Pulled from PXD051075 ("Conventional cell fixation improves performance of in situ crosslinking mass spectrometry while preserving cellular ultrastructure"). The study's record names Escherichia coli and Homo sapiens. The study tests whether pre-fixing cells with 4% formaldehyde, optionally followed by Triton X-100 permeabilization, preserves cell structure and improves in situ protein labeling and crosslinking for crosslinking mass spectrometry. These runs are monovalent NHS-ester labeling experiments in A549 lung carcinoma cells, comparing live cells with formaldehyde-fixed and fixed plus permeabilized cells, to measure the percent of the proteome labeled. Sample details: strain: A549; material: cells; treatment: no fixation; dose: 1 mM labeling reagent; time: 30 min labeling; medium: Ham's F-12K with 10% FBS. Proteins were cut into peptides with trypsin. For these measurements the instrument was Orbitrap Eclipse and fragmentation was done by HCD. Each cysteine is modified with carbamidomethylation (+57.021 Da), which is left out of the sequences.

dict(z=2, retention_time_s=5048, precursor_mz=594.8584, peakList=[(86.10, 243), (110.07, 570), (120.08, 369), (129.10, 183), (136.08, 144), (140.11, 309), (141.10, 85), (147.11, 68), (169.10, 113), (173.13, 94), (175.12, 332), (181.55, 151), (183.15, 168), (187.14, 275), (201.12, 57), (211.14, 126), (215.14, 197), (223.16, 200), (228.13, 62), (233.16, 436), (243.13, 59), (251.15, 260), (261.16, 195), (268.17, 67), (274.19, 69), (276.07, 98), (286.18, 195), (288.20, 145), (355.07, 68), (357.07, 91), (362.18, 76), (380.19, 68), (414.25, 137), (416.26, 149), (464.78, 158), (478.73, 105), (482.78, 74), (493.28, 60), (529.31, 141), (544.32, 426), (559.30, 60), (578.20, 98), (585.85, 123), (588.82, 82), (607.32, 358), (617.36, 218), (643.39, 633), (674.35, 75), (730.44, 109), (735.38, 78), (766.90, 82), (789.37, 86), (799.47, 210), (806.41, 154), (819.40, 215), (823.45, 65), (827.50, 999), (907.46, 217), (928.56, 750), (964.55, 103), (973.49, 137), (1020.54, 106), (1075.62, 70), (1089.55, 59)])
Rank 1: LFTK[Propionyl]VQQIR
Probability: 90%
Chemical formula: C55H93N15O14
Monoisotopic mass: 1187.7026 Da
Precursor mass error: -0.3 ppm
Explained intensity: 38%
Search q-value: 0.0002
Source protein: 5'-nucleotidase (NT5E, P21589)
Position in protein: 64-72
Residues whose order the peaks leave open: none
Fragment matches:
86.10	L/I immonium
120.08	F immonium
175.12	y1
228.13	int(VQ)
233.16	a2
261.16	b2
268.17	int(TK[Propionyl]-H2O)
286.18	int(TK[Propionyl])
288.20	y2
414.25	y6++
416.26	y3
464.78	y7++
544.32	y4
585.85	precursor-H2O++
643.39	y5
928.56	y7
1075.62	y8